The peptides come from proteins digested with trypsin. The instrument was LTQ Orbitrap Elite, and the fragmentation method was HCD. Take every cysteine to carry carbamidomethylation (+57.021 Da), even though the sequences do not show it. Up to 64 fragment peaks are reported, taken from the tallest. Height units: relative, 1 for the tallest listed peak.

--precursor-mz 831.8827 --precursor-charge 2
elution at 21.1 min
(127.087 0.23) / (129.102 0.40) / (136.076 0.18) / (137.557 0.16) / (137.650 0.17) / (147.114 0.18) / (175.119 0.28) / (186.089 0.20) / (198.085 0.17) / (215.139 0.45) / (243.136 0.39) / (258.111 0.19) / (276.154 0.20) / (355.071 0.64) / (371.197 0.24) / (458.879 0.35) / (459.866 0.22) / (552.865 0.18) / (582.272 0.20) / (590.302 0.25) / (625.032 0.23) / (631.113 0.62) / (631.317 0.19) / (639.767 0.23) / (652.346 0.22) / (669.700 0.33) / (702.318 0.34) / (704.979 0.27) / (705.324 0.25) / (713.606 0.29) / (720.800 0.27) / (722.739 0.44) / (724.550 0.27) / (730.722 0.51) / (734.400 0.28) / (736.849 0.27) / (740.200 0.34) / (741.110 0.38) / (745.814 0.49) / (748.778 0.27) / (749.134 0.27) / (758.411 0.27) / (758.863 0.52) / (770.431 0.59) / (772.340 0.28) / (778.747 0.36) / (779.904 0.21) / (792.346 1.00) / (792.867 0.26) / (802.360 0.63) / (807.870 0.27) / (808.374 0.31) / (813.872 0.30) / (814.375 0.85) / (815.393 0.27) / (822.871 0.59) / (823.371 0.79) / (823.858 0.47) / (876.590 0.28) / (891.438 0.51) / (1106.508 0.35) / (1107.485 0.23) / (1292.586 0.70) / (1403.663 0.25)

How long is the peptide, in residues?
Residues: 14.

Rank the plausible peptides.
IEQGESQVSDWQEK (secure)

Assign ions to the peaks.
129.102: y1-H2O | 147.114: y1 | 215.139: a2 | 243.136: b2 | 276.154: y2 | 371.197: b3 | 590.302: y4 | 702.318: y12-NH3++ | 705.324: y5 | 772.340: b7 | 792.346: y6 | 822.871: parent-H2O++ | 823.371: parent-NH3++ | 891.438: y7 | 1106.508: y9 | 1292.586: y11

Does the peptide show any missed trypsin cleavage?
Missed cleavages: none.

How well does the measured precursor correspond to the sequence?
The error is -1.5 ppm relative to the theoretical m/z of 831.8839.

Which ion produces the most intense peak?
m/z 792.346 is assigned as y6, that is, the last 6 residues (SDWQEK), charge 1+.

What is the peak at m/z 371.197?
The peak at m/z 371.197 is b3: the first 3 residues (IEQ), charge 1+.